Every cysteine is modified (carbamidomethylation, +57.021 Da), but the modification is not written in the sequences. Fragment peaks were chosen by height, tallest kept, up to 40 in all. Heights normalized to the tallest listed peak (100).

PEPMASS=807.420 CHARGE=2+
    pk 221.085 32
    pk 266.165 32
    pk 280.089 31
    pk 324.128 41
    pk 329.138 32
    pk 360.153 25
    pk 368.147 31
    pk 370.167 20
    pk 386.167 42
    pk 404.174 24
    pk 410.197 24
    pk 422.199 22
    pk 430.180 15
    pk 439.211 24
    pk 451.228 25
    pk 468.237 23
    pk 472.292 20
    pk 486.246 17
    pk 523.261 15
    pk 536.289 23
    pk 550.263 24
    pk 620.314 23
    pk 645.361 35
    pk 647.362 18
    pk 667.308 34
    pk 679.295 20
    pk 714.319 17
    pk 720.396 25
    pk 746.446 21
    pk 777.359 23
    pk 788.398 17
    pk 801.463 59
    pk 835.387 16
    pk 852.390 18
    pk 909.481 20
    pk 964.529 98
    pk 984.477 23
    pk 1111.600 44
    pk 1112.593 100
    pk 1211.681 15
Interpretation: GTSGTVFYGVFTLHK (90%)
Elemental formula: C76H112N18O21 | Calculated monoisotopic mass: 1612.8249 Da | Intensity explained: 29% | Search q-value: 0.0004 | Stretches of unproven order: G1-T5, G9-V10, F11-K15
Ions assigned: 386.167 is b5-H2O, 404.174 is b5, 645.361 is y5, 647.362 is y11-H2O^2+, 801.463 is y7, 852.390 is b9-H2O, 964.529 is y8, 1111.600 is y9

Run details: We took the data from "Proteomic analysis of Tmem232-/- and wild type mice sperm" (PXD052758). In terms of species, the sample is from Mus musculus. Recorded for this sample: material: sperm from caudal epididymis; time: 8 weeks old; multiplexed genotypes: Tmem232 knockout and wild type. Digestion of the proteins employed trypsin. These spectra were measured on timsTOF Pro. Multiply charged fragments may be listed at their singly charged m/z, since the data were charge-deconvoluted.